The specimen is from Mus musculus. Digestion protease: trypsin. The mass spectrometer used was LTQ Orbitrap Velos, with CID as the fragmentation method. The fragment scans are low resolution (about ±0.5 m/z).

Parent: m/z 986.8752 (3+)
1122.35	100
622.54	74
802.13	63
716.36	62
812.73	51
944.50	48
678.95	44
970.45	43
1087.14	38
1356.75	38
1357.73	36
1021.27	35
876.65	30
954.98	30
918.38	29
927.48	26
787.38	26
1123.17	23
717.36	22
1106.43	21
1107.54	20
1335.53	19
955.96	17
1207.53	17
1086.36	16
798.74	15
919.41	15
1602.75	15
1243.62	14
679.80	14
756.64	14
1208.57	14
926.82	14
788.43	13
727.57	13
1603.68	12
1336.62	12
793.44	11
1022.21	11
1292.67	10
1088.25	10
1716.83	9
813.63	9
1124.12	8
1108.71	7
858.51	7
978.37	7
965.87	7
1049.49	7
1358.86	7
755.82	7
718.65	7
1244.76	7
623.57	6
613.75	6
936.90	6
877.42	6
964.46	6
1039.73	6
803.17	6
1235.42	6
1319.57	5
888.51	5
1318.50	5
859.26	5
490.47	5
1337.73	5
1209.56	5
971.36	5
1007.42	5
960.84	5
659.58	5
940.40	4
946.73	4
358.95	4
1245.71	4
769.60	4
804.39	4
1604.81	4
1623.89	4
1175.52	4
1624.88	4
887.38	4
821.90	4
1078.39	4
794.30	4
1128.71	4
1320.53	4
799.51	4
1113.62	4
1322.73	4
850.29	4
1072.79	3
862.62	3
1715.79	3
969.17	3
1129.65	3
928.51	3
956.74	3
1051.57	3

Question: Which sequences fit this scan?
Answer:
1. (tmt)-K(tmt)ASPGTQDLPGIQTGMMAPENK(tmt) (0.99)

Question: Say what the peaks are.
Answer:
- b(8)^2+, 622.54
- b(9)^2+, 678.95
- y(4), 716.36
- y(4) isotope, 717.36
- b(10)^2+, 727.57
- b(11)^2+, 755.82
- y(5), 787.38
- y(5) isotope, 788.43
- y(13)^2+, 802.13
- b(12)^2+, 812.73
- y(14)^2+, 858.51
- b(13)^2+, 876.65
- y(6), 918.38
- y(6) isotope, 919.41
- b(14)^2+, 927.48
- b(16)^2+, 1021.27
- y(7), 1049.49
- b(17)^2+, 1086.36
- y(8), 1106.43
- b(18)^2+, 1122.35
- b(7), 1128.71
- y(9), 1207.53
- y(9) isotope, 1208.57
- b(8), 1243.62
- b(8) isotope, 1244.76
- y(10), 1335.53
- y(10) isotope, 1336.62
- b(9), 1356.75
- b(9) isotope, 1357.73
- y(13), 1602.75
- y(13) isotope, 1603.68
- b(12), 1623.89
- b(12) isotope, 1624.88
- y(14), 1715.79

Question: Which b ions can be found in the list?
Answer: b7, b8, b9, b10, b11, b12, b13, b14, b16, b17 and b18.

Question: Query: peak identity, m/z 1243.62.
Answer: mz=1243.62; ion=b(8); description=the first 8 residues (KASPGTQD), charge 1+

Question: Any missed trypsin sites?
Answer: 1, located after K1.